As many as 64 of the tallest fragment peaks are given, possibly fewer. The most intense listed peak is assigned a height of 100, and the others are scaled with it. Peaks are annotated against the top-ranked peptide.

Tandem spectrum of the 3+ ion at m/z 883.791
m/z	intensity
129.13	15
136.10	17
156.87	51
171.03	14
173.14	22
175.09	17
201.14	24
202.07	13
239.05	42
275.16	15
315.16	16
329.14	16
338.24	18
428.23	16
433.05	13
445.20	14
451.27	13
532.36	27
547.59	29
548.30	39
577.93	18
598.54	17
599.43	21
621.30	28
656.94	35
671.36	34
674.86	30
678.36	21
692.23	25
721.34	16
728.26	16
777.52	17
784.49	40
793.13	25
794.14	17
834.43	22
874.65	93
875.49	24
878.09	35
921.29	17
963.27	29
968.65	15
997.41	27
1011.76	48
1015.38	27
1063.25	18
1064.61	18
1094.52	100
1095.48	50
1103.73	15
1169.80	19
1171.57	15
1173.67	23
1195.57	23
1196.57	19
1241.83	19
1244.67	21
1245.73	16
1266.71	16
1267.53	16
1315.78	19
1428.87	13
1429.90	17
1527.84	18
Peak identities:
678.36	y_6
997.41	y_9
1094.52	y_10
1195.57	y_11
598.54	y_11(2+)
1266.71	y_12
201.14	b_2
329.14	b_3
428.23	b_4
671.36	b_6
784.49	b_7
968.65	b_9
621.30	b_12(2+)
656.94	b_13(2+)
692.23	b_14(2+)
728.26	b_15(2+)
129.13	y_1-18
173.14	a_2
1095.48	y_10 isotope
1196.57	y_11 isotope
Peptide call: SLQVSRLPSSGEAAATPTMSMTVVTK (secure)
Chemical formula: C111H193N31O39S2 | Calculated monoisotopic mass: 2648.3513 Da | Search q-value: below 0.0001 | From protein: Phosphofurin acidic cluster sorting protein 2 (Pacs2, Q3V3Q7) | Species: Mus musculus | Observed mass: 2648.351 Da | Stretches of unproven order: S1-L2, S5-R6, P8-S9, S10-E12, T18-S20, M21-K26

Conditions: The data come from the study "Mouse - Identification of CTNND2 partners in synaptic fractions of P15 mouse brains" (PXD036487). The analysed material came from Mus musculus. Sample details: strain: Swiss; material: brain synaptic membrane fraction; time: postnatal day 15. Digestion: trypsin. Setup: Orbitrap Fusion, HCD. Fragment masses are of low resolution, good to about 0.5 m/z.